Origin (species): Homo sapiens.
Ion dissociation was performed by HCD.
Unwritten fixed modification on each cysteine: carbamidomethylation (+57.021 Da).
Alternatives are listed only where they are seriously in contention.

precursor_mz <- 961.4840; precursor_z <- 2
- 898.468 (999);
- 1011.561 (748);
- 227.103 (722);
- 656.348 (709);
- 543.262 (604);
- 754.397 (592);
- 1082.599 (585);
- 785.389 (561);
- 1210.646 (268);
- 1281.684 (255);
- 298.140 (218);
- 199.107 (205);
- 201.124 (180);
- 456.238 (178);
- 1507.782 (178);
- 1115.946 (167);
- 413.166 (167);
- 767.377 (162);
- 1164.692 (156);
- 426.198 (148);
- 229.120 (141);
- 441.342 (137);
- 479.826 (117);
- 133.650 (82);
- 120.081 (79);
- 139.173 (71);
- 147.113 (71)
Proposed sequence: LDADPEAQALLEISGHSR
Probability correct: 0.99
Monoisotopic mass: 1920.9541 Da
Species: Homo sapiens
Precursor neutral mass: 1920.953 Da
Stretches of unproven order: L1-D2, A3-D4, P5-E6, G15-R18
Assigned peaks:
456.238 → y4
543.262 → y5
656.348 → y6
785.389 → y7
898.468 → y8
1011.561 → y9
1082.599 → y10
1210.646 → y11
1281.684 → y12
1507.782 → y14
754.397 → y14++
229.120 → b2
767.377 → y7-H2O
201.124 → a2
199.107 → PE-CO internal
227.103 → PE internal
298.140 → PEA internal
413.166 → ADPE internal
426.198 → PEAQ internal